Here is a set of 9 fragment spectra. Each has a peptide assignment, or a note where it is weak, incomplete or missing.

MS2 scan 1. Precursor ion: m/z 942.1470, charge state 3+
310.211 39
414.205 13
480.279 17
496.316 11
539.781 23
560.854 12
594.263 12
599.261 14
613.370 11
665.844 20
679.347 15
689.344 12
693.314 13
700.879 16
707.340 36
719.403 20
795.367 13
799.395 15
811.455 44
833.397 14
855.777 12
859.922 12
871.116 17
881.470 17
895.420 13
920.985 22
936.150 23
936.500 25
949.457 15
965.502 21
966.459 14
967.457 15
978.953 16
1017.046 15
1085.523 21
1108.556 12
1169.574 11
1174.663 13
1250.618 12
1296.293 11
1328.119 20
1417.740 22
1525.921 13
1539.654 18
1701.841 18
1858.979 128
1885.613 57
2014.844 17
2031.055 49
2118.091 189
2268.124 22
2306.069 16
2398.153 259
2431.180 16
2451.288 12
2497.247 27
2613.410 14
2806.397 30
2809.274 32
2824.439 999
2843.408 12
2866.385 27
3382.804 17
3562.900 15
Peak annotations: b15++ = 833.397 | precursor-H2O+++ = 936.150 | b10 = 1108.556 | precursor = 2824.439
Match: HLMGQGLEELNQAMLDSLSLVMLGPK
Conf.: doubtful
Not ruled out: QLPLHRDGFHTLQYQRASAATEQR via the M+1 peak (doubtful); RWVAC[+57.0215]LVGC[+57.0215]LSSSFPSSISLLPVC[+57.0215]K via the M+1 peak (doubtful)
The fragments do not clearly separate these candidates.

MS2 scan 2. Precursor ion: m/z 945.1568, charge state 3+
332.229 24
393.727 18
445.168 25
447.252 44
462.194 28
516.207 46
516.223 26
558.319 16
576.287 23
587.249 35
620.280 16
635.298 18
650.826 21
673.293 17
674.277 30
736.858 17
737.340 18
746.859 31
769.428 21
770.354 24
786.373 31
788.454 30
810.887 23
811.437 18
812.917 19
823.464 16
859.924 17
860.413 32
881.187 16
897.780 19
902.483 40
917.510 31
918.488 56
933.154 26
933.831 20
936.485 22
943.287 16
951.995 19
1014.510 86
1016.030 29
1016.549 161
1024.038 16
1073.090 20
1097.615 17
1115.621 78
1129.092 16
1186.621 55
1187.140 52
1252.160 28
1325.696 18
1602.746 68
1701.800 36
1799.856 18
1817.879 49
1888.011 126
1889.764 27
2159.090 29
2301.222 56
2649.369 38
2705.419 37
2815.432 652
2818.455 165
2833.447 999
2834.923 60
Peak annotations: none
Match: not identified

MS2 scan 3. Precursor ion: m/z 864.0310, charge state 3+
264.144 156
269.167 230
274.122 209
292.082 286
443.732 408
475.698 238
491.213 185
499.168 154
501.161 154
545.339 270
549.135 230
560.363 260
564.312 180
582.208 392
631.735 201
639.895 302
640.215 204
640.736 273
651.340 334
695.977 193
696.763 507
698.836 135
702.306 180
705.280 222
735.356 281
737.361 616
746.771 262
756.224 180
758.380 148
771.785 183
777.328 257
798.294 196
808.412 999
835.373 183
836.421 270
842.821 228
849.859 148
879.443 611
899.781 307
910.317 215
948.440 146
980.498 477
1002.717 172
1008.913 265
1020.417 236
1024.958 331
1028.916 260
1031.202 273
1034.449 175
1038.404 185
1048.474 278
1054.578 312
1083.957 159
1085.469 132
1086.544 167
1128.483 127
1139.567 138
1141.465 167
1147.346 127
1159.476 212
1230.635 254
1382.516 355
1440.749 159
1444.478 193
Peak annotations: none
Match: unassigned

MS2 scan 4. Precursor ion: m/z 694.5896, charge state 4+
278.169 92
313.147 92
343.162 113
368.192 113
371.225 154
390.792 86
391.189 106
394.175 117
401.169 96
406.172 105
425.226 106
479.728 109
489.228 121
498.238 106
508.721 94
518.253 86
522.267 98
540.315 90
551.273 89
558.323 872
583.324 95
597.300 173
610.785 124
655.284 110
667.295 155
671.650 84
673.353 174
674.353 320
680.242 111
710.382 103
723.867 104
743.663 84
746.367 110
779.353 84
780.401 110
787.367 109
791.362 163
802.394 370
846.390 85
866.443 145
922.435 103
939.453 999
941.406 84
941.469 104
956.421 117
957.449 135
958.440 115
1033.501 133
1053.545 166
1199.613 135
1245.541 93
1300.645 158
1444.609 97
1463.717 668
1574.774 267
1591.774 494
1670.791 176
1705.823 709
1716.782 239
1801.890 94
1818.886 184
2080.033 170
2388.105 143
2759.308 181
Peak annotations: b3 = 371.225 | NQY internal = 406.172 | y9-NH3++ = 518.253 | y5-H2O = 540.315 | y5 = 558.323 | y6 = 673.353 | b6 = 710.382 | b7-NH3 = 780.401 | y7 = 802.394 | y8-NH3 = 922.435 | y8 = 939.453 | b8 = 957.449 | y17++ = 1033.501 | y10 = 1199.613 | y11 = 1300.645 | y12 = 1463.717 | y13-NH3 = 1574.774 | y13 = 1591.774 | y14 = 1705.823 | y15-NH3 = 1801.890 | y15 = 1818.886 | y20-NH3 = 2388.105
Match: IKEPNQSC[+57.0215]INQYTFIHEDPNTVK
Conf.: confident
Not ruled out: nothing close
Modifications: carbamidomethylation on C8
Formula: C121H187N33O40S
Bonds covered: 12 of 22
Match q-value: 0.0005
Protein match: Inactive ribonuclease-like protein 10 (Rnase10, Q9D5A9)

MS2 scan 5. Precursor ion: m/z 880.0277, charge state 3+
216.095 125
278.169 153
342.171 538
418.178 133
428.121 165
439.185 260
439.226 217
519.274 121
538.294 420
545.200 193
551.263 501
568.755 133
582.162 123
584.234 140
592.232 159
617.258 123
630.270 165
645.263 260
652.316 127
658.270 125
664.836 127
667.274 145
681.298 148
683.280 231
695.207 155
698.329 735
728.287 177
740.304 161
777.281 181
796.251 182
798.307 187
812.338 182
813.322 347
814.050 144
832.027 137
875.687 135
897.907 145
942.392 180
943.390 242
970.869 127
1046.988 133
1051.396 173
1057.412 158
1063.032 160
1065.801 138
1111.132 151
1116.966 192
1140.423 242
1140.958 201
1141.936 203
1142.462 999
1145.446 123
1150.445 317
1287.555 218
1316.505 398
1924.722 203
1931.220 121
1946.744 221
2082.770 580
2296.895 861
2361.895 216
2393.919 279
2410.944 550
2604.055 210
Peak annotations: NT internal = 216.095 | b3 = 342.171 | b4 = 439.226 | b5 = 538.294 | y4 = 551.263 | y5 = 652.316 | b6-NH3 = 681.298 | b6 = 698.329 | y6 = 812.338 | y16++ = 970.869 | y19-NH3++ = 1140.423 | y9 = 1142.462 | b12-NH3 = 1316.505 | y17-H2O = 2082.770 | y19 = 2296.895 | y20-NH3 = 2393.919 | y20 = 2410.944
Match: NLNPVC[+57.0215]GTDM[+15.9949]NTYSNEC[+57.0215]TLC[+57.0215]MK
Conf.: fairly confident
Not ruled out: nothing close
Modifications: carbamidomethylation on C6, oxidation on M10, carbamidomethylation on C17 and carbamidomethylation on C20
Formula: C104H168N30O40S5
Bonds covered: 9 of 21
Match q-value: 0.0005
Protein match: Serine protease inhibitor Kazal-type 2 (Spink2, Q8BMY7)

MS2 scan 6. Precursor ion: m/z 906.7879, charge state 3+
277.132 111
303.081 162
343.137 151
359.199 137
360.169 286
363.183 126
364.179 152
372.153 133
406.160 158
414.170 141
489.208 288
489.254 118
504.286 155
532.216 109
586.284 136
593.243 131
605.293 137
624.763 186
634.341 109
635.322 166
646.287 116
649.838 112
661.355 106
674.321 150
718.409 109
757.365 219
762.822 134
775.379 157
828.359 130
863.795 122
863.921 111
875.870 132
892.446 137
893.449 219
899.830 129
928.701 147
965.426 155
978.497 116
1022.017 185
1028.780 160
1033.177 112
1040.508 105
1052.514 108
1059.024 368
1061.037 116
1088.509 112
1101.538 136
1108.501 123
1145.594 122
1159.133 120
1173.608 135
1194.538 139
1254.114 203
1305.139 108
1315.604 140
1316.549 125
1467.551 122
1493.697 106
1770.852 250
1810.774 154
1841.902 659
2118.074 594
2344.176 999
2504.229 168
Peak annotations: y3 = 359.199 | b5 = 489.208 | y11++ = 634.341 | y6-NH3 = 757.365 | y14++ = 863.921 | y15++ = 892.446 | y7-H2O = 893.449 | y18++ = 1059.024 | y21 = 2344.176 | y22 = 2504.229
Match: ITC[+57.0215]GGIYIGGC[+57.0215]WILTAAHC[+57.0215]VRPSR
Conf.: fairly confident
Not ruled out: nothing close
Modifications: carbamidomethylation on C3, carbamidomethylation on C11 and carbamidomethylation on C19
Formula: C118H188N36O32S3
Bonds covered: 8 of 23
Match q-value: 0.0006
Protein match: Complement factor I (Cfi, Q61129)

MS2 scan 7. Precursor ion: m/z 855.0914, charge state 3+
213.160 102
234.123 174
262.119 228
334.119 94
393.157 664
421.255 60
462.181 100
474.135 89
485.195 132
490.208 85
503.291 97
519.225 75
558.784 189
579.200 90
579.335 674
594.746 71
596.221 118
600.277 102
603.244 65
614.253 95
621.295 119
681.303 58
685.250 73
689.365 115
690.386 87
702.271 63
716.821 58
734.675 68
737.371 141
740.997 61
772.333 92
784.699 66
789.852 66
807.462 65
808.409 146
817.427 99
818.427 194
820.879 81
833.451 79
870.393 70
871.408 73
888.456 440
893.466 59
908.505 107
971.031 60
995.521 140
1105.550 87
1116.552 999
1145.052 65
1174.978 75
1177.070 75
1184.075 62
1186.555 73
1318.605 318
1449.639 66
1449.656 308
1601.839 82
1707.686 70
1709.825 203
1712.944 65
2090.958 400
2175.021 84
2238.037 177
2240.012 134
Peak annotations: b2 = 213.160 | y5 = 579.335 | y7 = 807.462 | y8 = 908.505 | y9 = 995.521 | b22-NH3++ = 1186.555 | y19 = 2090.958 | y20 = 2238.037
Match: VIIFEETMSGSM[+15.9949]VQSTDIPHLGR
Conf.: tentative
Not ruled out: VIIFEETM[+15.9949]SGSMVQSTDIPHLGR (doubtful)
These differ only in where the modification sits.
Protein match: Beta-galactosidase-1-like protein 2 (Glb1l2, Q3UPY5)

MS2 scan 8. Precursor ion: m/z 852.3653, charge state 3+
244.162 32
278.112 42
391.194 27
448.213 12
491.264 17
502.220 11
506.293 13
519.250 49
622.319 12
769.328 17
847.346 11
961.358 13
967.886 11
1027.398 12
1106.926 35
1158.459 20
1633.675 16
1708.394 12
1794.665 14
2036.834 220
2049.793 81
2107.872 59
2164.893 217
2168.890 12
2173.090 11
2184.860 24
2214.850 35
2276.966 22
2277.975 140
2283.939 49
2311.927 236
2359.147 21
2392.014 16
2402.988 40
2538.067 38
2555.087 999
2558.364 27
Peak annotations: b3 = 278.112 | b4 = 391.194 | b5-H2O = 502.220 | y17 = 2164.893 | y18 = 2277.975 | y20 = 2392.014 | precursor = 2555.087
Match: YGGIERENSC[+57.0215]MVYNDTTMVC[+57.0215]R
Conf.: tentative
Not ruled out: nothing close

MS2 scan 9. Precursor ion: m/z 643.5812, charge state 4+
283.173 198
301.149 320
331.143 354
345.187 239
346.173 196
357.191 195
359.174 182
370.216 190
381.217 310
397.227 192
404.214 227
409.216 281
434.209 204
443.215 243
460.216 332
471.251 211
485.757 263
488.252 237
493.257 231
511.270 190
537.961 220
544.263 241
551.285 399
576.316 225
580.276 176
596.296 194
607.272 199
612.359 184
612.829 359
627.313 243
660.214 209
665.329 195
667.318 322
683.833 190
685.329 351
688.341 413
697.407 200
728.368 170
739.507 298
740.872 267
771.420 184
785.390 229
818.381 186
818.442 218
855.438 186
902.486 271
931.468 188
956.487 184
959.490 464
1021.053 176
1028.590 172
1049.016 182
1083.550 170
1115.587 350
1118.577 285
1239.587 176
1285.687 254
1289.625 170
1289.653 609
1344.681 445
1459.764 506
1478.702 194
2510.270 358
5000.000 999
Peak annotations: y3 = 404.214 | b4 = 460.216 | y8-H2O++ = 471.251 | y4 = 551.285 | y5 = 688.341 | y13++ = 728.368 | b7 = 818.381 | y7 = 902.486 | b8 = 931.468 | y8 = 959.490 | y20-NH3++ = 1083.550
Match: [+42.0106]-AM[+15.9949]KAVC[+57.0215]VLKGDGPVQGTIHFEQK
Conf.: fairly confident
Not ruled out: nothing close
Modifications: acetylation on the N-terminus, oxidation on M2 and carbamidomethylation on C6
Formula: C112H183N31O34S2
Bonds covered: 9 of 22
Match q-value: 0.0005
Protein match: Superoxide dismutase [Cu-Zn] (Sod1, P08228)

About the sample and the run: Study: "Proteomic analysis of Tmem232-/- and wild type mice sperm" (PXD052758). The sample analysed here came from Mus musculus. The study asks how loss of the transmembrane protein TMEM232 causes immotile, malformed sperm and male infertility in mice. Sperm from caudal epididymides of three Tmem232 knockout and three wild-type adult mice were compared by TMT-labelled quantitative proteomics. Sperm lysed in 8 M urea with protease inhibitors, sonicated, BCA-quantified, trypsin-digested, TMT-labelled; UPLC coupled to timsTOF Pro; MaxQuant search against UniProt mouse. Peptides were produced with trypsin as the protease. The instrument used was timsTOF Pro. Where isotope peaks gave a fragment's charge, it was converted to its singly charged m/z.